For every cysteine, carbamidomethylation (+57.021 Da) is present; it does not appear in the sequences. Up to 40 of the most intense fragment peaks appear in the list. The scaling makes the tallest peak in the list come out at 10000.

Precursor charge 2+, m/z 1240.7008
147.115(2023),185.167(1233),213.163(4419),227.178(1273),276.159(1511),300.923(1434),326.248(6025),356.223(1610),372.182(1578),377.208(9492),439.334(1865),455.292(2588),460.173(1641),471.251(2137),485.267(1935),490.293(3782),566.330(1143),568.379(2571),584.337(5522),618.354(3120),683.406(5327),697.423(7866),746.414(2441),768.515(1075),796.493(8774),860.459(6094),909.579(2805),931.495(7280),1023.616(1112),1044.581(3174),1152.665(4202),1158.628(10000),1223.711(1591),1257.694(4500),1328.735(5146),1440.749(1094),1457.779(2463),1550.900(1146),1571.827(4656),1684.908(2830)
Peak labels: y1 = 147.115, a2 = 185.167, b2 = 213.163, int(LL) = 227.178, y2 = 276.159, b3 = 326.248, int(LLE) = 356.223, int(LEE) = 372.182, y3 = 377.208, b4 = 439.334, int(VLLE) = 455.292, int(LEEV) = 471.251, int(LLEE) = 485.267, y4 = 490.293, b5 = 568.379, y5 = 618.354, b6 = 697.423, y6 = 746.414, b7 = 796.493, y7 = 860.459, b8 = 909.579, y8 = 931.495, b9 = 1023.616, y9 = 1044.581, b10 = 1152.665, y10 = 1158.628, b11 = 1223.711, y11 = 1257.694, y12 = 1328.735, y13-17 = 1440.749, y13 = 1457.779, y14 = 1571.827, y15 = 1684.908
Suggested sequence: IVLLEEVLNEAVNLANQQITEK
ID confidence: high
Modified residues: none | Precursor mass error: +13.6 ppm | Bond coverage: 20 of 21 | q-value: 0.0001 | Protein match: Arginine--tRNA ligase (argS, A0AAW9K761) | Position in protein: 379-400 | Species: Carnobacterium maltaromaticum | Precursor neutral mass: 2479.387 Da

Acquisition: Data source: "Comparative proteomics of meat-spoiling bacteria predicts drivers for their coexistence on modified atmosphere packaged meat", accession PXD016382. Sample details: material: bacterial cells; medium: meat simulation medium; time: exponential growth phase. Proteolytic enzyme: trypsin. For these measurements the instrument was Q Exactive HF-X and fragmentation was done by HCD.